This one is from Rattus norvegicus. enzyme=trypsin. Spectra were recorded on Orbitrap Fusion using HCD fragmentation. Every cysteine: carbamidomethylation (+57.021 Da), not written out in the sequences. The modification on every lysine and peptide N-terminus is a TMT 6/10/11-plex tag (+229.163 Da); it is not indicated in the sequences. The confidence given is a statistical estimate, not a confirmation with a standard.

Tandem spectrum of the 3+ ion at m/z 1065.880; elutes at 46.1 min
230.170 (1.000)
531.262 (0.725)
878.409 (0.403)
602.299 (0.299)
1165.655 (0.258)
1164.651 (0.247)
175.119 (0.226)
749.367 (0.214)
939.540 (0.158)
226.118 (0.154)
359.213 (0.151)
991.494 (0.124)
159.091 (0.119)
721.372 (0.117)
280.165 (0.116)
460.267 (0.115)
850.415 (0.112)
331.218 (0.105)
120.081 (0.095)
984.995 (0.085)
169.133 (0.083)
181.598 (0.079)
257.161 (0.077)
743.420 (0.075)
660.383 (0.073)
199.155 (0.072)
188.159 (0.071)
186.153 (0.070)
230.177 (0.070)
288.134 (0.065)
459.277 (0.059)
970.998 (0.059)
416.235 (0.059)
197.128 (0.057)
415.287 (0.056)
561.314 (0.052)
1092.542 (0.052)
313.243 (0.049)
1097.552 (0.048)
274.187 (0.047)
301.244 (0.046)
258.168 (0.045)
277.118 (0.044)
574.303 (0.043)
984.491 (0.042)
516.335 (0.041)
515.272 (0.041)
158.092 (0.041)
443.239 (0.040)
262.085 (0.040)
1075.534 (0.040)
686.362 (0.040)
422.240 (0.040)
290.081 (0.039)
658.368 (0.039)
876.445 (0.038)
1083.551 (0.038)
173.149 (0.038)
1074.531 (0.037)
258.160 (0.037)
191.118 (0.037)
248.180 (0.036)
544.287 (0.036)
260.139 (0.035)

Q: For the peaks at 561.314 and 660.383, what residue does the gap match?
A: Observed difference: 99.069. Matching residue: valine (V). Residue mass: 99.068.

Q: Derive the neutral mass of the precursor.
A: Take the m/z, subtract 1.00728, multiply what remains by 3, and you get 3194.618 Da.

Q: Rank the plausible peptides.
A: EGDAFELTCEATGKPQPVM(ox)VTWVR
Match confidence: very strong, 99%

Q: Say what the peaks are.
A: Imm-F 120.08 | y1-NH3 158.09 | Imm-W 159.09 | int PV-CO 169.13 | y1 175.12 | int PV 197.13 | int PQ 226.12 | tag ion 230.17 | y2-NH3 257.16 | int TW-CO 260.14 | int TC 262.09 | y2 274.19 | int FE 277.12 | int TW 288.13 | int CE 290.08 | a1 331.22 | b1 359.21 | int GK 415.29 | b2 416.24 | int PQPV 422.24 | y3-NH3 443.24 | y3 460.27 | int TGK 516.34 | b3 531.26 | y4-NH3 544.29 | y4 561.31 | a4 574.30 | b4 602.30 | y5 660.38 | a5 721.37 | y6-CH4SO 743.42 | b5 749.37 | a6 850.42 | b6 878.41 | y8-CH4SO 939.54 | b14^2+ 984.49 | b14^2+ isotope 985.00 | b7 991.49 | b8-H2O 1074.53 | b8-H2O isotope 1075.53 | b8 1092.54 | y10-CH4SO 1164.65 | y10-CH4SO isotope 1165.66

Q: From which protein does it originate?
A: Cell adhesion molecule 1 (Cadm1, Q6AYP5), residues 262 to 285.

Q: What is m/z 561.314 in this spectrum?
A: m/z 561.314 corresponds to y4, i.e. the last 4 residues (TWVR), charge 1+.